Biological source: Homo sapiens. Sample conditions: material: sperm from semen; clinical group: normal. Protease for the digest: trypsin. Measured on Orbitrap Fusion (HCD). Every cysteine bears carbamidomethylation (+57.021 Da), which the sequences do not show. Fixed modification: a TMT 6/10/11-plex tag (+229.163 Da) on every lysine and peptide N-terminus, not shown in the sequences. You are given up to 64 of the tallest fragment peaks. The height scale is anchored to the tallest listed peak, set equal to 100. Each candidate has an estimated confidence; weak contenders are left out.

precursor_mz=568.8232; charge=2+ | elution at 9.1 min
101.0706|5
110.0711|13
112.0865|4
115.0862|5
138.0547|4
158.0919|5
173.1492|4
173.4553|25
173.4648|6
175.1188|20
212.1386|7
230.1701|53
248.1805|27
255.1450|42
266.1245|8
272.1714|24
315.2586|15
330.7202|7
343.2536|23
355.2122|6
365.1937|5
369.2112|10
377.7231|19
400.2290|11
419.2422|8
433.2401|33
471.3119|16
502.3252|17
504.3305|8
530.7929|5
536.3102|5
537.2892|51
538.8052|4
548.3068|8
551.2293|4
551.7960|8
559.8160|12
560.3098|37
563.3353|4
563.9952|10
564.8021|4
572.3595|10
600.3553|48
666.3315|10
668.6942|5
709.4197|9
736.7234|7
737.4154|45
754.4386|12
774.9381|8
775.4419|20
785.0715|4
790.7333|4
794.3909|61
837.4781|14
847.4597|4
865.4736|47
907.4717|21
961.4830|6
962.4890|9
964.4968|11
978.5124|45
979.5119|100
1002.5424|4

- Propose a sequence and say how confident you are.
  1. IQEHQPR (very high)

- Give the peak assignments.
  immonium Q (101.0706), immonium H (110.0711), immonium R-NH3 (112.0865), y1-NH3+ (158.0919), y1+ (175.1188), cleaved tag (230.1701), y2-NH3+ (255.1450), int(HQ) (266.1245), y2+ (272.1714), a1+ (315.2586), b1+ (343.2536), b4++ (369.2112), y3+ (400.2290), b5++ (433.2401), b2+ (471.3119), y4+ (537.2892), parent-H2O++ (559.8160), parent-NH3++ (560.3098), a3+ (572.3595), b3+ (600.3553), y5+ (666.3315), a4+ (709.4197), b4+ (737.4154), y6+ (794.3909), a5+ (837.4781), b5-H2O+ (847.4597), b5+ (865.4736)

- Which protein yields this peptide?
  Serine incorporator 3 (SERINC3, Q13530), residues 260 to 266.

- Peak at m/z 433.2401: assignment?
  What appears at m/z 433.2401 is b5++, namely the first 5 residues (IQEHQ), charge 2+.

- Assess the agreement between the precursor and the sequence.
  The deviation from the calculated m/z of 568.8223 is +1.5 ppm.